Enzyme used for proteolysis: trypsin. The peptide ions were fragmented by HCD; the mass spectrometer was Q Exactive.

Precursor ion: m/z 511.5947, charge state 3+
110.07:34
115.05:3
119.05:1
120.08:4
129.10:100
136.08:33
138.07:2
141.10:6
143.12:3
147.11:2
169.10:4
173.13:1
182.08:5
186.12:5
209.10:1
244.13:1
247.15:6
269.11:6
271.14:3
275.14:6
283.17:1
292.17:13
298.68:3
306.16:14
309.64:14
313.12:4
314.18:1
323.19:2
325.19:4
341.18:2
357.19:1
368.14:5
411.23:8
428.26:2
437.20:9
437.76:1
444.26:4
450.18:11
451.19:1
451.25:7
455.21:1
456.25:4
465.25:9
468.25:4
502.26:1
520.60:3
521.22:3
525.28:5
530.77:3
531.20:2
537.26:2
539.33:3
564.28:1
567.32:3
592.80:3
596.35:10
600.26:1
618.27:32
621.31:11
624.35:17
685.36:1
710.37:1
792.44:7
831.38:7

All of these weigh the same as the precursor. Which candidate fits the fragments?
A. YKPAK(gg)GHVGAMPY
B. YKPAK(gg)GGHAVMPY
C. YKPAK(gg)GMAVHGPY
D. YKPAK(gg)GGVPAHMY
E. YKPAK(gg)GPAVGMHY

(D)
The b and y ion matches total 6 for A, 6 for B, 6 for C, 11 for D and 7 for E.

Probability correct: 0.99
Fragment matches:
ion	m/z
H immonium	110.07
Y immonium	136.08
y1	182.08
b2-NH3	275.14
b2	292.17
internal PAH	306.16
y5++	309.64
y2	313.12
internal GVPA	325.19
internal K(gg)GG	357.19
internal PAK(gg)	411.23
internal PAHM	437.20
y3	450.18
internal K(gg)GGV	456.25
y4	521.22
internal PAK(gg)GG	525.28
y9++	537.26
internal KPAK(gg)	539.33
y5	618.27
y11++	621.31
internal PAK(gg)GGV	624.35
y12++	685.36
y8	831.38